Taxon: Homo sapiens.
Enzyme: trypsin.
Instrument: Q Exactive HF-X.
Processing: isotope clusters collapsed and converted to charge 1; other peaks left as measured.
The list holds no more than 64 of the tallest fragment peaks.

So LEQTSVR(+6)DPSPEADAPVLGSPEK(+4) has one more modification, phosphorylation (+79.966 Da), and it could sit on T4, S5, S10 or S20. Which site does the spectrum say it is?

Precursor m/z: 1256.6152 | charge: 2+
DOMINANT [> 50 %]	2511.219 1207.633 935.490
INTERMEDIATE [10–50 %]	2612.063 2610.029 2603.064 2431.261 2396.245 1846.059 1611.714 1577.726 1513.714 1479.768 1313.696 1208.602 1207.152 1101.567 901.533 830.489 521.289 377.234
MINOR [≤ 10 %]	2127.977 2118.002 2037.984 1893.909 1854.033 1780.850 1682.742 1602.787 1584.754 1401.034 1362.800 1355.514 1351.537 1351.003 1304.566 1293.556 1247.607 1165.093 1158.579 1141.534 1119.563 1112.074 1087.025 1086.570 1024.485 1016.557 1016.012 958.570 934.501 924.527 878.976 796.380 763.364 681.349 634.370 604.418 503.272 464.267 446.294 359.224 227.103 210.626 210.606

Site assignment: S10 (LEQTSVR(+6)DPS(ph)PEADAPVLGSPEK(+4)). The evidence from b8 at 935.490 and y15 at 1577.726 fits S10 and not S5. b8 at 935.490 and y15 at 1577.726 can be matched with the modification on S10, but not with it on T4. Evidence: y9 at 901.533, y13 at 1313.696 and b14 at 1611.714. Fits S10. Does not fit S20.

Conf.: almost certain
Labelled peaks:
ion	m/z
y3	377.234
y4	464.267
y5	521.289
y6	634.370
y8	830.489
y9	901.533
y10	1016.557
y13	1313.696
y15	1577.726
b8	935.490
b14	1611.714
b15	1682.742
y3-H2O	359.224
y5-H2O	503.272
y15-H3PO4	1479.768
y21-H3PO4(2+)	1086.570
b10-H3PO4	1101.567
b14-H3PO4	1513.714
b15-H3PO4	1584.754
b20-H2O	2118.002
p-H3PO4(2+)	1207.633
p-H2O(2+)	1247.607
int PE	227.103